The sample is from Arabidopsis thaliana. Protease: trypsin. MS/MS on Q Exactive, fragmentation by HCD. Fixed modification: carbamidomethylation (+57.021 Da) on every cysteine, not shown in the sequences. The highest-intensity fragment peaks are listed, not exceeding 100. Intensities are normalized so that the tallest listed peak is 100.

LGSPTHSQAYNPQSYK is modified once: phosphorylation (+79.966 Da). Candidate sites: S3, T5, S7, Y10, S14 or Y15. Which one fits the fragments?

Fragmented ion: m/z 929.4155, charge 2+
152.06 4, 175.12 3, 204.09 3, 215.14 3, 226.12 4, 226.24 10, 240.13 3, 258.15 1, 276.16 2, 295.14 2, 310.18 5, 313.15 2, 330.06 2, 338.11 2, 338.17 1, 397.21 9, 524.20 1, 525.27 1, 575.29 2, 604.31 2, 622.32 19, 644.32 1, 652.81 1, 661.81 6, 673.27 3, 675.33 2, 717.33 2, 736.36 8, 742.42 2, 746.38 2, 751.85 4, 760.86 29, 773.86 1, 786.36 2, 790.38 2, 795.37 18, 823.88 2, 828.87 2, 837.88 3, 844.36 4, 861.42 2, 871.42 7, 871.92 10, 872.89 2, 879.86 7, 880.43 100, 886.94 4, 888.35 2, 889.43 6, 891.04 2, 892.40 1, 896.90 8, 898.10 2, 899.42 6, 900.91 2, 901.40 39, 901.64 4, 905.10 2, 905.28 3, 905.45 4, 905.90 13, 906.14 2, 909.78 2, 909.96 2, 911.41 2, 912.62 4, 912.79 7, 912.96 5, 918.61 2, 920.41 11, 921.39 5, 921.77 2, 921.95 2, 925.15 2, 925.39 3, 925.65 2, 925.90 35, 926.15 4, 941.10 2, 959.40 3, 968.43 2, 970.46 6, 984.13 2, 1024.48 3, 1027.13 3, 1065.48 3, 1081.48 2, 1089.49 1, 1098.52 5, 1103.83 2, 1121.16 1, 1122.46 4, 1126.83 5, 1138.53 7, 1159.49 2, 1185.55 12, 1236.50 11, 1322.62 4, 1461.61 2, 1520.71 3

Putting the modification on S3 matches b3 at 338.11, y13++ at 760.86 and y13 at 1520.71; putting it on T5 does not. For y11++ at 661.81, y13++ at 760.86 and y10 at 1185.55, S3 gives a match and placement on S7 gives none. Agreement with y13++ at 760.86, y8 at 970.46 and y10 at 1185.55 is found for S3 but not for Y10. Result: site S3, LGS[+79.9663]PTHSQAYNPQSYK.

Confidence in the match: secure
Ion assignments: 310.18: y2, 397.21: y3, 525.27: y4, 622.32: y5, 736.36: y6, 970.46: y8, 1098.52: y9, 1185.55: y10, 1322.62: y11, 661.81: y11++, 1520.71: y13, 760.86: y13++, 844.36: y14++, 338.11: b3, 673.27: b6, 888.35: b8, 959.40: b9, 1122.46: b10, 1236.50: b11, 1461.61: b13, 604.31: y5-H2O, 1081.48: y9-NH3, 652.81: y11-H2O++, 751.85: y13-H2O++, 795.37: y14-H3PO4++, 823.88: y15-H3PO4++, 240.13: b3-H3PO4, 575.29: b6-H3PO4, 790.38: b8-H3PO4, 861.42: b9-H3PO4, 1024.48: b10-H3PO4, 1138.53: b11-H3PO4, 880.43: prec-H3PO4++, 920.41: prec-H2O++, 226.12: int. PQ, 295.14: int. PQS-H2O, 313.15: int. PQS